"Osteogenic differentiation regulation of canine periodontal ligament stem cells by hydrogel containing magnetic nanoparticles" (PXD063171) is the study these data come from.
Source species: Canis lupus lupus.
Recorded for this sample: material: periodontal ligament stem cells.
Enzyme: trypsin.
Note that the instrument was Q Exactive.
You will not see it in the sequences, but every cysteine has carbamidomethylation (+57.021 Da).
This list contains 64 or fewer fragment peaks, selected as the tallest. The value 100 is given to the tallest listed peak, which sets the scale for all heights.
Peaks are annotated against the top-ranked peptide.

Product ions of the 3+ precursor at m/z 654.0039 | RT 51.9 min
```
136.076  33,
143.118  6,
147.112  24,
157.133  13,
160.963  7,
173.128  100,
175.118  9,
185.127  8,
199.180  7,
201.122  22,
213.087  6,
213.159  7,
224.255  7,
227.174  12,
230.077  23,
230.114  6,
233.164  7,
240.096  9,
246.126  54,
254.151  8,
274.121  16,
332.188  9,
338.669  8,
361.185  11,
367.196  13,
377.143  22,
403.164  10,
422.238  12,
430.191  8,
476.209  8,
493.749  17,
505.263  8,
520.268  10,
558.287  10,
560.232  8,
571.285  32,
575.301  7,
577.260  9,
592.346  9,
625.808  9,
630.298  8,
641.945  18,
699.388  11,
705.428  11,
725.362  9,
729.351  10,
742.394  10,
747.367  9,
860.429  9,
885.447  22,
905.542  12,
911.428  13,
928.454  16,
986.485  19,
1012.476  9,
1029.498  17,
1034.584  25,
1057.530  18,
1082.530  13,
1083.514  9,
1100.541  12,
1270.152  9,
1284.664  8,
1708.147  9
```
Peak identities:
imm. Y	136.076
y1	147.112
internal AL-CO	157.133
a2	173.128
internal AL	185.127
b2	201.122
internal DN	230.077
internal ATG	230.114
internal NFV	361.185
y3	367.196
internal DNF	377.143
b4	430.191
internal VDNF	476.209
b5-NH3	560.232
y5	571.285
b5	577.260
y6-NH3	725.362
b7-H2O	729.351
y6	742.394
b7	747.367
y8-NH3	911.428
y8	928.454
y9-NH3	1012.476
y9	1029.498
y10-H2O	1082.530
y10-NH3	1083.514
y10	1100.541
y12	1284.664
What it could be:
#1 TVDNFVALATGEK(carb)GFGYK [90%]
Bonds covered: 12 of 17
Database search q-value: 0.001
Taxon: Canis lupus
Neutral mass: 1958.990 Da
Order not fixed by the main ion series: T1-V2, D3-N4, G11-E12, G14-F15, G16-Y17